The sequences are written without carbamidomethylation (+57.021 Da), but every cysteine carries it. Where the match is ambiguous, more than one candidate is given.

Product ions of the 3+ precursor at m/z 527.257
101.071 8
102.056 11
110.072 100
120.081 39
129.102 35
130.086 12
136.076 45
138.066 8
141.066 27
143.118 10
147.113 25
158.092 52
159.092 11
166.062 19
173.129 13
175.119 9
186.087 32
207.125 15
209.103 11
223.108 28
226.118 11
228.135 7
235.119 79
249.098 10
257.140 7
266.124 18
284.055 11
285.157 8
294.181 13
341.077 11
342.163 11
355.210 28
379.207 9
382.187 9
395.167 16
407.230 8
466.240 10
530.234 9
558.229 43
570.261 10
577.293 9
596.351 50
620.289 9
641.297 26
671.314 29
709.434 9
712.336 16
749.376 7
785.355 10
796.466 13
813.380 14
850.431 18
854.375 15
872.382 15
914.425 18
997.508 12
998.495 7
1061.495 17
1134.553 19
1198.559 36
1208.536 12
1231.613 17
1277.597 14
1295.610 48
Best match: NAVPHFTTAAEM[Oxidation]FK - high
Mods: oxidation on M12 | Theoretical neutral mass: 1578.7501 Da | Bonds covered: 11 of 13 | Source protein: Protein disulfide-isomerase A5 (pdia5, A8WG75) | Residues: 440-453 | Protein's organism: Danio rerio | Neutral mass: 1578.749 Da | Stretches of unproven order: N1-A2, E11-M12
Fragment matches: E immonium = 102.06; H immonium = 110.07; F immonium = 120.08; y1-18 = 129.10; y1-17 = 130.09; y1 = 147.11; a2 = 158.09; b2 = 186.09; b3 = 285.16; y2 = 294.18; internal PHF = 382.19; y4 = 570.26; y5 = 641.30; y6 = 712.34; b7-18 = 749.38; y7 = 813.38; b8-18 = 850.43; y8 = 914.43; y9 = 1061.50; y10-64 = 1134.55; y10 = 1198.56; y11-64 = 1231.61; y11-18 = 1277.60; y11 = 1295.61

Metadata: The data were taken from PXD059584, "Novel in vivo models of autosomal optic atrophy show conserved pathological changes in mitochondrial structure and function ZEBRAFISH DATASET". The sample under study is from Danio rerio. Proteins were subjected to digestion with trypsin. These spectra were measured on Q Exactive. The software merged each recognised isotope cluster into one peak at charge 1.